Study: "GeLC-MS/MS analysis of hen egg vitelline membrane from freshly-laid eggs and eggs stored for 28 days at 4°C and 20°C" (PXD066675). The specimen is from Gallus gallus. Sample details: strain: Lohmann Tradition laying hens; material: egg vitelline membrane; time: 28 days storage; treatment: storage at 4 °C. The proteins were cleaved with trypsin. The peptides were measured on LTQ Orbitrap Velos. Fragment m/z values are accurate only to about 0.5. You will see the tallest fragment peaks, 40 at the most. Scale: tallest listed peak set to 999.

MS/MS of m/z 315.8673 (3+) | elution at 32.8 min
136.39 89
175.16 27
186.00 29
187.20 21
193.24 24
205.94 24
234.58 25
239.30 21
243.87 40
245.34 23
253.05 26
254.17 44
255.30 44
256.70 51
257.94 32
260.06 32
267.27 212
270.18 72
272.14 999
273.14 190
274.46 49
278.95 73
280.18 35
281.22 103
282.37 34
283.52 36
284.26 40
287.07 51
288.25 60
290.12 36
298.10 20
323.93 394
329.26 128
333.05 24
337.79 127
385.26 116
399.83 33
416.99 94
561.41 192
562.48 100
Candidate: IK(+57.02)VYLPR (40%); or (+57.02)-IKVYLPR (35%); or something else (25%)
Same sequence; the site is what is uncertain.
Neutral mass: 944.580 Da
Fragment assignments (first sequence): 175.16 is y1+ | 272.14 is y2+ | 281.22 is b4++ or b2-H2O+ | 323.93 is y5++ | 337.79 is b5++ | 385.26 is y3+ | 416.99 is y6++ | 561.41 is b4+